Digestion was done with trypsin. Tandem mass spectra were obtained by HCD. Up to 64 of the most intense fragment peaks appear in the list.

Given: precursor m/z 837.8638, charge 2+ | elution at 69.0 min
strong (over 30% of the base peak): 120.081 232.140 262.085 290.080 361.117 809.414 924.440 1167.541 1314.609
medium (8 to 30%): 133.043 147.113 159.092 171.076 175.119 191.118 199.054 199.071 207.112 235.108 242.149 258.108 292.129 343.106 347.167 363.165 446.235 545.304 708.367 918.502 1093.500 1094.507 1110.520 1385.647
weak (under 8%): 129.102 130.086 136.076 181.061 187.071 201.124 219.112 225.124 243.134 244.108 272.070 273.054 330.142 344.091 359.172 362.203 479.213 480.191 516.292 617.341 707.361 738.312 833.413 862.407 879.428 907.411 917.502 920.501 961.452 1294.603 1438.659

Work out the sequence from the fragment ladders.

A neutral mass of 1673.713 Da follows from the precursor at m/z 837.8638 with charge 2+.

From the C-terminus, the y series, with water plus one proton (19.018) as its origin:
y1 175.119: +156.101 = R
y2 232.140: +57.021 = G
y3 347.167: +115.027 = D
y4 446.235: +99.068 = V
y5 545.304: +99.069 = V
y6 708.367: +163.063 = Y
y7 809.414: +101.047 = T
y8 924.440: +115.026 = tentatively D
y9 1110.520: +186.080 = W
y10 1167.541: +57.021 = G
y11 1314.609: +147.068 = F
y12 1385.647: +71.038 = A
From the final y ion to the full peptide (MH+): 289.07 = a gap, perhaps C(+57.02) + E

b ladder, starting at 1.007 for a proton, read from the N-terminus:
b2 290.080: +289.073 = a gap, perhaps C(+57.02) + E
b3 361.117: +71.037 = A

So far the sequence reads <gap 289.073>AFGW<gap 115.026>TYVVDGR, with masses in place of the unread parts.

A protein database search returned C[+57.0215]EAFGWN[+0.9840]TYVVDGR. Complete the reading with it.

C[+57.0215]E accounts for the 289.073 gap (calc. 289.073).
N[+0.9840] accounts for the 115.026 gap (calc. 115.027).
Its calculated mass is 1673.714 Da, and the precursor gives 1673.713.

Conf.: 0.99
Interpreted peaks: {"F immonium": 120.081, "a1": 133.043, "Y immonium": 136.076, "W immonium": 159.092, "y1": 175.119, "int. AF-CO": 191.118, "int. AF": 219.112, "y2": 232.140, "int. GW": 244.108, "a2": 262.085, "b2-H2O": 272.070, "b2": 290.080, "y3-NH3": 330.142, "b3-H2O": 343.106, "y3": 347.167, "b3": 361.117, "y4": 446.235, "int. N[+0.9840]TYV": 479.213, "y5": 545.304, "y6": 708.367, "y7": 809.414, "y8-NH3": 907.411, "y8": 924.440, "y9-NH3": 1093.500, "y9-NH3 M+1": 1094.507, "y9": 1110.520, "y10": 1167.541, "y11": 1314.609, "y12": 1385.647}